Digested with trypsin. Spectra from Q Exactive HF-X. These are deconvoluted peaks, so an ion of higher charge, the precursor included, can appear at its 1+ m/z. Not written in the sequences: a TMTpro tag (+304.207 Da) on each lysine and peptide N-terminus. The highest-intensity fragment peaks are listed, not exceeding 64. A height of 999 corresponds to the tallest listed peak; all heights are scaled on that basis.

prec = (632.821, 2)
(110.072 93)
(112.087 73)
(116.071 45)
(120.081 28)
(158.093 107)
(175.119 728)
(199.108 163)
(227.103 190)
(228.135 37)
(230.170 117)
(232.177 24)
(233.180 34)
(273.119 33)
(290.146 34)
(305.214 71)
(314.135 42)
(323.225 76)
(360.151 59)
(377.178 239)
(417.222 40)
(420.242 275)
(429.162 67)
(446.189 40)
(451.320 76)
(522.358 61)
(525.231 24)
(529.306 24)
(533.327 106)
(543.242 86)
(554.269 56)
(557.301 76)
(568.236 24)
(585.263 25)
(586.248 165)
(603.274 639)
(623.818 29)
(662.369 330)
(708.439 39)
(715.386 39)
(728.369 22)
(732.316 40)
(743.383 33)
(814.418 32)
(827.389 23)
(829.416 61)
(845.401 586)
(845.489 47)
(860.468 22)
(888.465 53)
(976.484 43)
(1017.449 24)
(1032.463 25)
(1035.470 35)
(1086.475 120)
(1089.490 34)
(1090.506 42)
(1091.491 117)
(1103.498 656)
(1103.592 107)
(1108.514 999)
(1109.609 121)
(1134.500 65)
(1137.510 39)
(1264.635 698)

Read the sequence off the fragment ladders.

The precursor's neutral mass is 1263.627 Da, given m/z 632.821 and charge 2+.

From the C-terminus, the y series, with water plus one proton (19.018) as its origin:
y1 175.119: +156.101 = R
y2 290.146: +115.027 = D
y3 377.178: +87.032 = S
y5 603.274: +226.096 = maybe E + P; order not shown
y6 732.316: +129.042 = E
y7 845.401: +113.085 = L/I
From the end of the y ladder to the whole peptide (MH+): 419.23 = D with the terminal +304.21

Starting from a proton (1.007), the b series reads from the N-terminus:
b1 420.242: +419.235 = D with the terminal +304.21
b2 533.327: +113.085 = L/I
b3 662.369: +129.042 = E
b5 888.465: +226.096 = maybe E + P; order not shown
Spacing between the final b ion and MH+ minus water: 358.16 = residues left unassigned

That gives DLE(226.096 Da)SDR; these steps do not settle the rest. I and L are not distinguished.

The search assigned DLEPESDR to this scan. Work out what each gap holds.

226.096: PE, 226.095 by calculation
Total: 1263.627 Da calculated, 1263.627 Da from the precursor.

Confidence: 0.99
Fragment annotation: immonium R-NH3 112.087; y1-NH3 158.093; y1 175.119; int(EP-CO) 199.108; int(EP) 227.103; y2-NH3 273.119; y2 290.146; whole tag 305.214; int(PES) 314.135; y3-NH3 360.151; y3 377.178; b1 420.242; int(PESD) 429.162; b2 533.327; y5-H2O 585.263; y5-NH3 586.248; y5 603.274; parent-H2O++ 623.818; b3 662.369; y6 732.316; y7-H2O 827.389; y7 845.401; a5 860.468; b5 888.465; parent 1264.635